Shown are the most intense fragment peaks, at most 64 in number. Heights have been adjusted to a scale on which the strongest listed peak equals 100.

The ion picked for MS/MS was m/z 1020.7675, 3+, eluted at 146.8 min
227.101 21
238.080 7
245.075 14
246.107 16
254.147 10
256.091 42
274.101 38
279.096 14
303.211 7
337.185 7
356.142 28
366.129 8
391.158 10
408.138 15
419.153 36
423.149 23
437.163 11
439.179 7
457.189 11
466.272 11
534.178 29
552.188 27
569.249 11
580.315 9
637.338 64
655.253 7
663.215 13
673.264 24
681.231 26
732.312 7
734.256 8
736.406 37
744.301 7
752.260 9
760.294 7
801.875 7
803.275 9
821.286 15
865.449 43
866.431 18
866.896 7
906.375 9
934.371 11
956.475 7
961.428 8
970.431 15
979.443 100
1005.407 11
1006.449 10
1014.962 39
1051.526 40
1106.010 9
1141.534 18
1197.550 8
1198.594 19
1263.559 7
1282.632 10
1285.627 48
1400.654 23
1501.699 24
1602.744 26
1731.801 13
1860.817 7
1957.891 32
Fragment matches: {"y2": 303.211, "y3": 466.272, "y4": 580.315, "y5": 637.338, "y6": 736.406, "y7": 865.449, "y8": 1051.526, "y9": 1198.594, "y10": 1285.627, "y11": 1400.654, "y12": 1501.699, "y13": 1602.744, "y13^2": 801.875, "y14": 1731.801, "y15": 1860.817, "y16": 1957.891, "y16^2": 979.443, "y17^2": 1014.962, "b3": 274.101, "b4": 437.163, "b5": 552.188, "b6": 681.231, "b7": 752.260, "y16-H2O^2": 970.431, "y17-NH3^2": 1006.449, "y19-H3PO4^2": 1106.010, "y20-H3PO4^2": 1141.534, "y22-H3PO4^2": 1263.559, "b3-H2O": 256.091, "b4-H2O": 419.153, "b5-H2O": 534.178, "b6-H2O": 663.215, "b7-H2O": 734.256, "b8-H3PO4": 821.286, "b9-H3PO4": 934.371, "b10-H3PO4": 1005.407, "a3": 246.107, "internal PE": 227.101, "internal DE": 245.075, "internal YD": 279.096, "internal PEE": 356.142, "internal SYD": 366.129, "internal YDE": 408.138, "internal GSYD": 423.149, "internal PEET": 457.189, "internal PEETTD": 673.264}
Best hit: (+42.01)-SGSYDEAS(+79.97)LAPEETTDSFWEVGNYKR - 0.99
Elemental formula: C130H187N32O52P
Intensity explained: 87%
Cleavages seen: 21 of 25
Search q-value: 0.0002
Source protein: Protein kinase C and casein kinase substrate in neurons protein 1 (PACSIN1, G7MRS0)
Protein positions: 2-27
Taxon: Macaca mulatta
Precursor neutral mass: 3059.281 Da
Order not fixed by the main ion series: S1-S3, S8-L9, K25-R26

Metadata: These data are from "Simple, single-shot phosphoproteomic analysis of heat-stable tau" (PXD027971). The study's record names Macaca mulatta and Rattus norvegicus. Digestion was done with trypsin. Measurements were performed with Q Exactive as the instrument.